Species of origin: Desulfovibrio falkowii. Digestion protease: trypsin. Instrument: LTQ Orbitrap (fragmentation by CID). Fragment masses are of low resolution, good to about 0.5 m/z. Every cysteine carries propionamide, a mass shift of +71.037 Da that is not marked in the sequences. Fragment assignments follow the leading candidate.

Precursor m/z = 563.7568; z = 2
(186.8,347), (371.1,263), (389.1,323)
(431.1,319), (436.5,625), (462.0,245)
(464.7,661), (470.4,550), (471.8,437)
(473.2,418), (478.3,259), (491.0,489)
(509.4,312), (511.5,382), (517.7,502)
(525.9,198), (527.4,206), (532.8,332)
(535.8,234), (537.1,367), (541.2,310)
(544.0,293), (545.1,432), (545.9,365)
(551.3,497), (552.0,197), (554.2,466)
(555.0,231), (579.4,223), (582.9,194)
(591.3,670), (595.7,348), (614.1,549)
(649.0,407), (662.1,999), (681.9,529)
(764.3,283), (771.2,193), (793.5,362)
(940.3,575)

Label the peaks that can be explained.
186.8 is b_2 | 478.3 is y_4 | 535.8 is b_5 | 591.3 is y_5 | 649.0 is b_6 | 662.1 is y_6 | 764.3 is b_7 | 940.3 is y_8

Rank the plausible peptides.
ADFMALDDTK
Certainty: firm